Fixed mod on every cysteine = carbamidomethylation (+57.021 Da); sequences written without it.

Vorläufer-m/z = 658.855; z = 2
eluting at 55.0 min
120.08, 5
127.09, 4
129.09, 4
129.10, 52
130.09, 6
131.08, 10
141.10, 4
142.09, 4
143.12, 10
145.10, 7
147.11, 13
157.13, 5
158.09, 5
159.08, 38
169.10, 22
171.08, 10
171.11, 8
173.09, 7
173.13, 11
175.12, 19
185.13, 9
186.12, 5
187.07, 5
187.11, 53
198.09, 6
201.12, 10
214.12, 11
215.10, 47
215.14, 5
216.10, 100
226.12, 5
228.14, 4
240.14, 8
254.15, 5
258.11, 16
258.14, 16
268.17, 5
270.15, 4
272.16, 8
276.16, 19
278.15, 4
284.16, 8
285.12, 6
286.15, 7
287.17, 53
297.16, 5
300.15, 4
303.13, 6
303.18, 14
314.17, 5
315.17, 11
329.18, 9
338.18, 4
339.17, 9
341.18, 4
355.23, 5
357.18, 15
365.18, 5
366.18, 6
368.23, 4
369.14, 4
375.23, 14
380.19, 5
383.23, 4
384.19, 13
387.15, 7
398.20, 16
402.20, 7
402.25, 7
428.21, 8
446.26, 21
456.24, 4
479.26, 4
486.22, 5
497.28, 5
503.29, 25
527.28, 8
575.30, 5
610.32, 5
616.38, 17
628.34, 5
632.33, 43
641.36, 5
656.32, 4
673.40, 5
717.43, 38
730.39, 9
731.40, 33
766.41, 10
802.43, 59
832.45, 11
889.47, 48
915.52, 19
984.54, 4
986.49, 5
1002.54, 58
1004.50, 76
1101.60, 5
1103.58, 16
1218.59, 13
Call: TGGVSIAVGEAVEK (prob. 0.99)
Modified residues: none
Formula: C56H97N15O21
Monoisotopic mass: 1315.6983 Da
Bonds covered: 12 of 13
Residues whose order the peaks leave open: T1-G2
Ions assigned:
ion	m/z
y1-H2O	129.10
y1-NH3	130.09
a2	131.08
y1	147.11
b2	159.08
b3-H2O	198.09
int. GGV	214.12
b3	216.10
int. AVG	228.14
int. SIA-H2O	254.15
int. GEA	258.11
y2-H2O	258.14
int. SIA	272.16
y2	276.16
a4	287.17
b4-H2O	297.16
int. EAV	300.15
b4	315.17
int. AVGE	357.18
y3	375.23
b5-H2O	384.19
b5	402.20
y4	446.26
b6-H2O	497.28
y5	575.30
y6	632.33
y7	731.40
y8	802.43
y9	915.52
y10-H2O	984.54
y10	1002.54
Apparently also in the isolation window: VDVDGDTLTVQR, charge 2, m/z 659.33; its peaks: y1 175.12, b2 215.10, y2 303.18, b3 314.17, y3 402.25, b5 486.22, y4 503.29, y5 616.38, y6 717.43, y7 832.45, y8 889.47, y9 1004.50, y11 1218.59

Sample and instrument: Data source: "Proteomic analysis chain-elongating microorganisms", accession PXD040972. Sample details: organism: Clostridium kluyveri-dominated enrichment culture; material: cell pellet; medium: mineral medium. Proteins were digested with trypsin. Instrument: Q Exactive; fragmentation: HCD.